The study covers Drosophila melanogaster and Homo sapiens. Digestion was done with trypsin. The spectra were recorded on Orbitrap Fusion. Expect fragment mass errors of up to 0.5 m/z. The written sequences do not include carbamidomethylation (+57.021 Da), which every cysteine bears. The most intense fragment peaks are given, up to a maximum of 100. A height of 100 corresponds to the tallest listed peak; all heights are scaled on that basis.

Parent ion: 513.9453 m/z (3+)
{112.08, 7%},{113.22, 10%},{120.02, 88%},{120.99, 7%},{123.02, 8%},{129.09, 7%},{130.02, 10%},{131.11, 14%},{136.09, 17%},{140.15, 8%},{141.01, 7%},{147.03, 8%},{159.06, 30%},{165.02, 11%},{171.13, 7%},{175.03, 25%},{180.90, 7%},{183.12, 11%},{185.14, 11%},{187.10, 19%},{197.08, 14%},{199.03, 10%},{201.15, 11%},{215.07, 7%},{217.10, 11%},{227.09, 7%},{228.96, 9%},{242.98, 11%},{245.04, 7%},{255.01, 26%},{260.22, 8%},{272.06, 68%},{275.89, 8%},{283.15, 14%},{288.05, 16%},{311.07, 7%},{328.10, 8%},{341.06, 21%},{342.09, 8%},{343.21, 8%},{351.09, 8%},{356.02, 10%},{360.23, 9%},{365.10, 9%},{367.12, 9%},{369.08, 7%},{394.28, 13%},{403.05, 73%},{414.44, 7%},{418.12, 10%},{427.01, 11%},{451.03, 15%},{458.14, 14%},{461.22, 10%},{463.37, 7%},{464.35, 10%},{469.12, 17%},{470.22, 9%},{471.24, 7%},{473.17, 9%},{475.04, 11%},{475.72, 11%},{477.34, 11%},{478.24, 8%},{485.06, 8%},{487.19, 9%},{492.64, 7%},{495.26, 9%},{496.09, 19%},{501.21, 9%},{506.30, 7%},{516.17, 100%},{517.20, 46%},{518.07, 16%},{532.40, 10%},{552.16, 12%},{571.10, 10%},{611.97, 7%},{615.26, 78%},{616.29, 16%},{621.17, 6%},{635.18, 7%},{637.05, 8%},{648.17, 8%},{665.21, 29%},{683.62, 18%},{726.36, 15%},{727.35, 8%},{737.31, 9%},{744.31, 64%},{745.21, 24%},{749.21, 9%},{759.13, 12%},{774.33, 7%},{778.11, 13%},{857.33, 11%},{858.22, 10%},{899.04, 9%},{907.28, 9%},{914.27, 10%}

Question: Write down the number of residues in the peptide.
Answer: Length: 13 residues.

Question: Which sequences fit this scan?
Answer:
1) GTFYTLLEVLMPR 99%

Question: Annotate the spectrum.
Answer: 120.02: imm F, 136.09: imm Y, 159.06: b2, 175.03: y1, 255.01: y2-NH3, 272.06: y2, 288.05: b3-H2O, 403.05: y3, 463.37: b8^2, 469.12: b4, 516.17: y4, 517.20: y4 isotope, 552.16: b5-H2O, 615.26: y5, 616.29: y5 isotope, 665.21: b6-H2O, 744.31: y6, 745.21: y6 isotope, 857.33: y7

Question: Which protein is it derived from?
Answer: Lysine-specific demethylase 5 (Kdm5, Q9VMJ7, Drosophila melanogaster), residues 1224 to 1236.